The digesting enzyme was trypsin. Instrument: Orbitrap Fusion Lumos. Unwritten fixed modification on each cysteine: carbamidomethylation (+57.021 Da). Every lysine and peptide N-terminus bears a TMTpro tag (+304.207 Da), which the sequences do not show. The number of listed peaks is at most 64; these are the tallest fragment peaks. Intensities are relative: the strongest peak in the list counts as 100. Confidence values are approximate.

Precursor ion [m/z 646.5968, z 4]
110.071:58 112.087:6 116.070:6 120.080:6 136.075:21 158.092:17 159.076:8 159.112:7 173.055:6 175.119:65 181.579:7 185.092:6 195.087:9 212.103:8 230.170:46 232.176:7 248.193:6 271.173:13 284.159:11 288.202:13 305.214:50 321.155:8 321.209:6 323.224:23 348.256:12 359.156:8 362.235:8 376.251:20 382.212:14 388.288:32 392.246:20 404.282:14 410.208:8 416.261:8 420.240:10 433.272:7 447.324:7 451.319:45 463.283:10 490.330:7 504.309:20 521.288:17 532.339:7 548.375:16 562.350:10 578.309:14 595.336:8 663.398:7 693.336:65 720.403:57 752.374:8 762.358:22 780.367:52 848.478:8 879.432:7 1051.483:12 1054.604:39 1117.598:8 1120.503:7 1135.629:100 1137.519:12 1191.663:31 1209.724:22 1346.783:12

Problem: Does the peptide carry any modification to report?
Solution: No.

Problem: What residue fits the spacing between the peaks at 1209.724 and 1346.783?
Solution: Delta = 137.059; match: histidine (H) (residue mass 137.059).

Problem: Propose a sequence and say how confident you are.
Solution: SEGDSVGDSVHGKPSVVYR 0.99

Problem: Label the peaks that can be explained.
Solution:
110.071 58 imm H
112.087 6 imm R-NH3
116.070 6 unknown
120.080 6 unknown
136.075 21 imm Y
158.092 17 y1-NH3+
159.076 8 unknown
159.112 7 unknown
173.055 6 unknown
175.119 65 y1+
181.579 7 unknown
185.092 6 unknown
195.087 9 unknown
212.103 8 unknown
230.170 46 unknown
232.176 7 unknown
248.193 6 unknown
271.173 13 unknown
284.159 11 int(PSV)
288.202 13 unknown
305.214 50 intact tag
321.155 8 y2-NH3+
321.209 6 unknown
323.224 23 unknown
348.256 12 unknown
359.156 8 int(GDSV)
362.235 8 unknown
376.251 20 unknown
382.212 14 unknown
388.288 32 unknown
392.246 20 b1+
404.282 14 unknown
410.208 8 unknown
416.261 8 unknown
420.240 10 unknown
433.272 7 unknown
447.324 7 unknown
451.319 45 unknown
463.283 10 unknown
490.330 7 unknown
504.309 20 unknown
521.288 17 b2+
532.339 7 unknown
548.375 16 unknown
562.350 10 unknown
578.309 14 b3+
595.336 8 unknown
663.398 7 unknown
693.336 65 b4+
720.403 57 y6+
752.374 8 a5+
762.358 22 b5-H2O+
780.367 52 b5+
848.478 8 unknown
879.432 7 b6+
1051.483 12 b8+
1054.604 39 unknown
1117.598 8 unknown
1120.503 7 b9-H2O+
1135.629 100 unknown
1137.519 12 unknown
1191.663 31 unknown
1209.724 22 y8+
1346.783 12 y9+

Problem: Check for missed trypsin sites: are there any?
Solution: There are none.

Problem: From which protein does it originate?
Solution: Protein RER1 (Rer1, Q9CQU3), residues 2 to 20.

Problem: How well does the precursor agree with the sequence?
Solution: Theoretical m/z 646.5969; mass error -0.2 ppm.